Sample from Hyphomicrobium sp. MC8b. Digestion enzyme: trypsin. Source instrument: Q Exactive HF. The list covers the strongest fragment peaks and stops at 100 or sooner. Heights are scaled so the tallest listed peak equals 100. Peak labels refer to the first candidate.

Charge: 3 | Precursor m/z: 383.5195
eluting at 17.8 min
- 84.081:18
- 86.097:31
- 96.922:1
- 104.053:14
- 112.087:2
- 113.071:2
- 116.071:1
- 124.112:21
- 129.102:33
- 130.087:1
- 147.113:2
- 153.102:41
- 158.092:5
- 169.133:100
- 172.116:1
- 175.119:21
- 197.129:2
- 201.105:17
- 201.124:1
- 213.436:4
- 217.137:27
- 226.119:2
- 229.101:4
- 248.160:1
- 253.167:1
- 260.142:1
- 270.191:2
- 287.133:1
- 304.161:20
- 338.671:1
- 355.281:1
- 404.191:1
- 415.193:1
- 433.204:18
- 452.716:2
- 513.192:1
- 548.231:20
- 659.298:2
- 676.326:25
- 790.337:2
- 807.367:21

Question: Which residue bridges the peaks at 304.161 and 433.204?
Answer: A difference of 129.043 is observed; it matches glutamate (E), residue mass 129.043.

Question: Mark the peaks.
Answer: immonium K-NH3 = 84.08, immonium L/I = 86.10, immonium M = 104.05, immonium R-NH3 = 112.09, y1-NH3 = 158.09, y1 = 175.12, MP-CO internal = 201.11, a2 = 217.14, MP internal = 229.10, MK internal = 260.14, y2-NH3 = 287.13, y2 = 304.16, y5^2 = 338.67, y6^2 = 404.19, y3-H2O = 415.19, y3 = 433.20, y7^2 = 452.72, y4 = 548.23, y5-NH3 = 659.30, y5 = 676.33, y6-NH3 = 790.34, y6 = 807.37

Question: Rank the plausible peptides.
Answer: LMPMKDEER [0.99]

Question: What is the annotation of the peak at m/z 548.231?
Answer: At m/z 548.231: y4, corresponding to the last 4 residues (DEER), charge 1+.

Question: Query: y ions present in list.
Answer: y1, y2, y3, y4, y5, y6 and y7.

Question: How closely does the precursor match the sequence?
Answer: Referenced to the computed m/z of 383.5195, the error is +0.1 ppm.